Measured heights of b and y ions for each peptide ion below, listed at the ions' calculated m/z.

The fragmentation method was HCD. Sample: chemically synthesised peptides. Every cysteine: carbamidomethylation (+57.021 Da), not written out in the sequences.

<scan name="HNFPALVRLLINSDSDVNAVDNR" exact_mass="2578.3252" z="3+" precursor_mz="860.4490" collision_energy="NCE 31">
<mz_values>175.1190 252.1091 289.1619 399.1775 404.1888 503.2572 574.2944 581.3482 637.8903 680.3515 688.3373 694.9117 787.4057 795.9412 896.9706 900.9636 902.4326 946.5049 950.4978 989.4647 1007.0398 1039.0449 1042.5583 1048.6051 1091.0847 1104.4916 1146.0925 1161.6891 1164.6189 1191.5237 1221.6404 1305.5665</mz_values>
<intensity_values>8 72 46 28 4 2 3 5 3 3 6 4 20 5 7 3 6 2 4 15 3 2 6 4 100 2 3 2 66 6 48 6</intensity_values>
<ann>"y1" "b2" "y2" "b3" "y3" "y4" "y5" "b10 2+" "b11 2+" "b6" "y6" "b12 2+" "y7" "b14 2+" "b16 2+" "y16 2+" "y8" "b17 2+" "y17 2+" "y9" "y18 2+" "b19 2+" "y19 2+" "b9" "y20 2+" "y10" "b21 2+" "b10" "y21 2+" "y11" "y22 2+" "y12"</ann>
</scan>

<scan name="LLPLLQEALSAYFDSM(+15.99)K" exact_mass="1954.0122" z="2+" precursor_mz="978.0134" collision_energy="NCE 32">
<mz_values>147.1128 227.1754 294.1482 324.2282 381.1802 437.3122 496.2072 550.3963 643.2756 678.4549 806.3389 807.4974 864.9293 877.3760 878.5346 964.4081 991.6187 1077.4921 1148.5293 1277.5718 1405.6304 1518.7145 1728.8513</mz_values>
<intensity_values>9 34 11 100 30 32 22 10 26 2 21 3 16 15 5 38 2 23 23 22 13 13 3</intensity_values>
<ann>"y1" "b2" "y2" "b3" "y3" "b4" "y4" "b5" "y5" "b6" "y6" "b7" "y15 2+" "y7" "b8" "y8" "b9" "y9" "y10" "y11" "y12" "y13" "y15"</ann>
</scan>

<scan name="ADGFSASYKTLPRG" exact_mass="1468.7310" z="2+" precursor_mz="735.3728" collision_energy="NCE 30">
<mz_values>187.0713 244.0928 329.1932 391.1612 442.2773 496.7798 540.2958 543.3250 613.8300 642.3408 671.4199 699.8542 834.4832 921.5153 992.5524 1028.4684 1079.5844 1141.5524</mz_values>
<intensity_values>5 24 38 10 19 10 48 43 14 100 38 19 29 62 33 10 62 10</intensity_values>
<ann>"b2" "b3" "y3" "b4" "y4" "y9 2+" "y10 2+" "y5" "y11 2+" "y12 2+" "y6" "y13 2+" "y7" "y8" "y9" "b10" "y10" "b11"</ann>
</scan>

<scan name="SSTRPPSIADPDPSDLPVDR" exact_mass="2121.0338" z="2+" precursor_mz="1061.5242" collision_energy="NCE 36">
<mz_values>175.0713 175.1190 290.1459 432.2201 486.2671 599.3511 713.3577 714.3781 845.9178 897.4789 898.4629 1012.5058 1013.4898 1110.5426 1224.5854 1225.5696 1523.6973 1690.8282</mz_values>
<intensity_values>1 40 2 24 12 67 1 1 3 2 100 95 49 28 40 24 8 2</intensity_values>
<ann>"b2" "y1" "y2" "b4" "y4" "y5" "b7" "y6" "y16 2+" "b9" "y8" "b10" "y9" "y10" "b12" "y11" "b15" "y16"</ann>
</scan>

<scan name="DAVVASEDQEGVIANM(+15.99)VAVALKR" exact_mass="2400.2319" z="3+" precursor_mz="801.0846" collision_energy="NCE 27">
<mz_values>175.1190 187.0713 286.1397 303.2139 385.2082 416.2980 456.2453 487.3351 509.2973 543.2773 544.8159 586.4035 601.3579 657.4406 679.4028 743.9241 756.5090 807.9534 865.4669 903.5444 915.4054 929.9882 973.5042 1009.0228 1017.5873 1058.5570 1088.6245 1108.0912 1201.7085 1357.7985</mz_values>
<intensity_values>3 32 80 2 25 2 9 6 1 2 2 2 3 5 6 7 2 9 19 1 2 16 69 100 6 61 10 4 9 3</intensity_values>
<ann>"y1" "b2" "b3" "y2" "b4" "y3" "b5" "y4" "y9 2+" "b6" "y10 2+" "y5" "y11 2+" "y6" "y13 2+" "y14 2+" "y7" "y15 2+" "y16 2+" "y8" "b9" "y17 2+" "y18 2+" "y19 2+" "y9" "y20 2+" "y10" "y21 2+" "y11" "y13"</ann>
</scan>

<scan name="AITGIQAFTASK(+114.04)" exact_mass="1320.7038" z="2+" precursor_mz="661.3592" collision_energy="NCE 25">
<mz_values>185.1284 261.1557 286.1761 343.1976 348.1878 419.2249 433.7220 456.2816 490.2640 518.7747 520.2725 569.2986 584.3402 625.8406 655.3774 667.3409 738.3781 802.4457 866.4366 903.4935 974.5306 979.5207 1036.5422 1061.5626 1137.5898</mz_values>
<intensity_values>60 47 26 43 74 34 3 30 7 2 54 90 13 6 16 45 55 12 70 7 5 17 56 6 100</intensity_values>
<ann>"b2" "y1" "b3" "b4" "y2" "y3" "y7 2+" "b5" "y8 2+" "y9 2+" "y4" "y10 2+" "b6" "y11 2+" "b7" "y5" "y6" "b8" "y7" "b9" "b10" "y8" "y9" "b11" "y10"</ann>
</scan>